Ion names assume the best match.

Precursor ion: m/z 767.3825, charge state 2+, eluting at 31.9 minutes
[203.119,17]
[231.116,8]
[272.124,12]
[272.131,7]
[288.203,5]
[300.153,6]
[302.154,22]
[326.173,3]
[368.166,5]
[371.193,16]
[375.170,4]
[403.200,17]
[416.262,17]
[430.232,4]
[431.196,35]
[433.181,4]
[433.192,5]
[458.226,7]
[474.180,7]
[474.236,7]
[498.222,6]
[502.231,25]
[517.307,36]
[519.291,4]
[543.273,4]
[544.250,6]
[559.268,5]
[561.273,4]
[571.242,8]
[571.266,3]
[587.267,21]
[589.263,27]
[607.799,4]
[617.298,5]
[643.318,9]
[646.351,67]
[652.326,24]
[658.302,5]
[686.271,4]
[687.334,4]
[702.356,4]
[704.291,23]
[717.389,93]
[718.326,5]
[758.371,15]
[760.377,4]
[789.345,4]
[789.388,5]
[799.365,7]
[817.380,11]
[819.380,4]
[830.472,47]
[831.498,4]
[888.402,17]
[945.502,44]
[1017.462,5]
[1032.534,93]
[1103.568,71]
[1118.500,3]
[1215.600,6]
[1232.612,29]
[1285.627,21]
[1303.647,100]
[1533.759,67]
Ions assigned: 203.119: a2, 231.116: b2, 272.124: int AEA, 288.203: y2, 300.153: int VAE, 302.154: b3, 371.193: int VAEA, 403.200: a4, 416.262: y3, 431.196: b4, 474.236: a5, 502.231: b5, 517.307: y4, 561.273: a6, 589.263: b6, 607.799: y11-H2O++, 643.318: y12-H2O++, 646.351: y5, 652.326: y12++, 704.291: b7, 717.389: y6, 758.371: p-H2O++, 799.365: b8-H2O, 817.380: b8, 830.472: y7, 888.402: b9, 945.502: y8, 1017.462: b10, 1032.534: y9, 1103.568: y10, 1118.500: b11, 1232.612: y11, 1285.627: y12-H2O, 1303.647: y12, 1533.759: p
Putative IDs:
1. MVAEASDLAETQLR | 99%
Chemical formula: C63H108N18O24S
Mass error: -0.0 ppm
Explained intensity: 87%
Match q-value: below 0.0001
Source protein: Polar localization protein TipN (tipN, A0A0H3C899)
Measured neutral mass: 1532.750 Da
Residues the ladder does not order: M1-V2, L13-R14

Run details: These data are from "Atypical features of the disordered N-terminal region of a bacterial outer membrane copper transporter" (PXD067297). Species: Caulobacter vibrioides NA1000. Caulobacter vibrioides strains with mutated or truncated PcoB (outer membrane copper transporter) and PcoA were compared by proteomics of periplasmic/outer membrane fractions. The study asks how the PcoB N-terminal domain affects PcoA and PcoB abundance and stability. Experimental condition: strain: NA1000; medium: PYE. Cleavage enzyme: trypsin. The spectra were recorded on timsTOF Pro.